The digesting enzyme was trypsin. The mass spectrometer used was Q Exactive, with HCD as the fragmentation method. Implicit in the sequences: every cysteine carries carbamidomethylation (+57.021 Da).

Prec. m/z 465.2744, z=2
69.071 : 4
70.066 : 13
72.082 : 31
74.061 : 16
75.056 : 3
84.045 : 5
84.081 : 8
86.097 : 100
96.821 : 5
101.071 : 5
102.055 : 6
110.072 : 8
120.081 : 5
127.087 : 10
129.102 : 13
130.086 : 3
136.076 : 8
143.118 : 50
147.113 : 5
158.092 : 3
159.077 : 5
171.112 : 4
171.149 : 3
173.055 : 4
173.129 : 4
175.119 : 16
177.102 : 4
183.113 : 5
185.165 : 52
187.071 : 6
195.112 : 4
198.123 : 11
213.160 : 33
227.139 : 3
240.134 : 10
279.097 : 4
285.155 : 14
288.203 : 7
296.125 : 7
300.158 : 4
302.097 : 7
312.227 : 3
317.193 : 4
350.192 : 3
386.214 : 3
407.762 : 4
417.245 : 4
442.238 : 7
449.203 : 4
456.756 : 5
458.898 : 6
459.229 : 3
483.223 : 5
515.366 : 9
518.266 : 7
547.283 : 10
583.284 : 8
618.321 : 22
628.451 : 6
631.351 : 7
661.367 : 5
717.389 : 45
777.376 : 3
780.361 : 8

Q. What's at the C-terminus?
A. Arginine (R).

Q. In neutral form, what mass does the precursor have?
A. 928.534 Da, from (m/z − 1.00728) × 2.

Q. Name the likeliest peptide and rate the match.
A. IVVATQ[+0.9840]AAR
How sure: secure

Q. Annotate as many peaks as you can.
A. imm(V) (72.08), imm(T) (74.06), imm(L/I) (86.10), internal VA-CO (143.12), y1-NH3 (158.09), internal VA (171.11), y1 (175.12), a2 (185.17), b2 (213.16), b3 (312.23), y3 (317.19), y7-H2O 2+ (350.19), prec-NH3 2+ (456.76), y5 (547.28), y6 (618.32), y7 (717.39)

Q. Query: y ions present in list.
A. y1, y3, y5, y6 and y7.

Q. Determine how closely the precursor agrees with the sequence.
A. theoretical_mz=465.2744; error=+0.1 ppm.

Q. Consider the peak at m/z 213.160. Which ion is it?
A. Peak m/z 213.160 -> b2: the first 2 residues (IV), charge 1+.

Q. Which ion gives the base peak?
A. m/z 86.097 is identified as imm(L/I), representing the immonium ion of leucine or isoleucine.